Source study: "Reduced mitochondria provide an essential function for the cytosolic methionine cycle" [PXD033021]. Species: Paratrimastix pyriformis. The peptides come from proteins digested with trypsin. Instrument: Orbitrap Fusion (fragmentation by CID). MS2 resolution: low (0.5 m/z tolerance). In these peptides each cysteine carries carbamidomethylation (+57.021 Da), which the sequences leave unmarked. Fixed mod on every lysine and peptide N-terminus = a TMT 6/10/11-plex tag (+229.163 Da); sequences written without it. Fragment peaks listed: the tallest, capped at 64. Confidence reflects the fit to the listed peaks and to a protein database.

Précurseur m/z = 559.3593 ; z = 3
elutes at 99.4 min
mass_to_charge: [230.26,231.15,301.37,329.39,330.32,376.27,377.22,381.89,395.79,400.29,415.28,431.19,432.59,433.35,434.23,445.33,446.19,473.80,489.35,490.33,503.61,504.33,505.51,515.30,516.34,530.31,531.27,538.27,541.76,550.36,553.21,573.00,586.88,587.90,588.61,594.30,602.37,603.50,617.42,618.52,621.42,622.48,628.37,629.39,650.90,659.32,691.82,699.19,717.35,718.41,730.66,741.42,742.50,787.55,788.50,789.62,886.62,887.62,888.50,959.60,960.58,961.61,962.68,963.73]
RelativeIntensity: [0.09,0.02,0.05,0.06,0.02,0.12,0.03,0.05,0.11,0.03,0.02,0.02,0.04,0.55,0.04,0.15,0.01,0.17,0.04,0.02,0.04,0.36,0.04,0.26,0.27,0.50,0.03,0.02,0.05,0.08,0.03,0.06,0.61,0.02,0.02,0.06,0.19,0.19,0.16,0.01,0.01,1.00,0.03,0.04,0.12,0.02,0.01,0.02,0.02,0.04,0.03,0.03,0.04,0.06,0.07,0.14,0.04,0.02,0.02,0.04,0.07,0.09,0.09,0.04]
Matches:
1. NLHPVVGLLAGK	99%
Mods: only the fixed ones
Elemental formula: C72[13C]8H136N18[15N]2O18
Calculated monoisotopic mass: 1675.0551 Da
Matched intensity: 62%
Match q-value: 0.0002
Protein: Nucleolar RNA-associated family protein (PAPYR_12486, A0ABQ8U1U5)
Ions assigned: 376.27 = y_1+ | 377.22 = y_1+ isotope | 395.79 = b_5++ | 433.35 = y_2+ | 434.23 = y_2+ isotope | 445.33 = b_6++ | 473.80 = b_7++ | 504.33 = y_3+ | 505.51 = y_3+ isotope | 530.31 = b_8++ | 586.88 = b_9++ | 594.30 = b_3+ | 617.42 = y_4+ | 618.52 = y_4+ isotope | 622.48 = b_10++ | 650.90 = b_11++ | 787.55 = y_6+ | 886.62 = y_7+ | 887.62 = y_7+ isotope